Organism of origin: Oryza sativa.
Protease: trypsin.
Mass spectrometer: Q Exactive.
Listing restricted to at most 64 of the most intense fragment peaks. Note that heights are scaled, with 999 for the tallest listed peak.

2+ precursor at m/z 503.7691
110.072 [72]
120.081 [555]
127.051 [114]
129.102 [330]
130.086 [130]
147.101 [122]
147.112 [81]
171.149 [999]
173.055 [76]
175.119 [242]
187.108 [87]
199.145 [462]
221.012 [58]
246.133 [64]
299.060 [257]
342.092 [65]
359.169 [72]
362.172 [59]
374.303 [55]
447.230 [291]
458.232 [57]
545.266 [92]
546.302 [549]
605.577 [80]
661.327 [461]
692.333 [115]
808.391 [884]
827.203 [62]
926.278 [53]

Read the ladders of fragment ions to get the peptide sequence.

The precursor at m/z 503.7691, charge 2+, has a neutral mass of 1005.524 Da.

y ions in order from the C-terminus, measured from water plus a proton (19.018):
y1 175.119: +156.101 = R
y 447.230: +272.111 = a gap, not read here
y 546.302: +99.072 = V
y 661.327: +115.025 = D
y 808.391: +147.064 = F
MH+ - last y ion: 198.14 = maybe V + V

These singly charged ions give only part of the sequence: [gap 198.14]FDV[gap 272.111]R.

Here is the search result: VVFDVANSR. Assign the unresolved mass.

The gap of 198.14 is VV, calculated 198.137.
The gap of 272.111 is ANS, calculated 272.112.
Whole peptide: calculated 1005.524 Da, measured 1005.524.

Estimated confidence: firm, 99%
Fragment matches: 175.119 y1 +R | 447.230 y4 +ANS | 546.302 y5 +V | 661.327 y6 +D | 808.391 y7 +F | 199.145 b2 +VV | 359.169 y3-NH3 | 171.149 a2 | 362.172 int VFD | 120.081 immonium F